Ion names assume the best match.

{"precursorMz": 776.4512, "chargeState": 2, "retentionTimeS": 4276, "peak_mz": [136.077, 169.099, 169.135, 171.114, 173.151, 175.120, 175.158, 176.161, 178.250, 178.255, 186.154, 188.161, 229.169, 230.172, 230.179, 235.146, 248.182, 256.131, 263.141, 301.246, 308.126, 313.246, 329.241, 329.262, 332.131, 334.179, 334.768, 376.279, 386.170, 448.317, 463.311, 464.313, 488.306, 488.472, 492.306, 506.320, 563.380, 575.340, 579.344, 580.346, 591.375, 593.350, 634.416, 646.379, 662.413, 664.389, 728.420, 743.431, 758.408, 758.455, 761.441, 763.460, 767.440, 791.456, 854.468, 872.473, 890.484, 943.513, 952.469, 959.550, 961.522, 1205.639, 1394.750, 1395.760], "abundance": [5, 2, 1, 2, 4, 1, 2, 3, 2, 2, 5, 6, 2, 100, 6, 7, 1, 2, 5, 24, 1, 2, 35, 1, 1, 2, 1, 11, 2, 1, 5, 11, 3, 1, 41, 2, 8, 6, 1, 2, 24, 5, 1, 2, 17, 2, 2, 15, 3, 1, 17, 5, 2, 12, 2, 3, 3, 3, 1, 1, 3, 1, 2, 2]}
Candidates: no confident match

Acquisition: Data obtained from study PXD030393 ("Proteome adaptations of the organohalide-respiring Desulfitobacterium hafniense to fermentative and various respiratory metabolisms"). The sample was sourced from Desulfitobacterium hafniense DCB-2. Sample conditions: strain: DCB-2; material: cells; extract: OFF-Gel peptide fraction; fraction: 06. Enzymatic digestion was performed using trypsin. The instrument in this experiment was Orbitrap Fusion Lumos; ions were fragmented by HCD.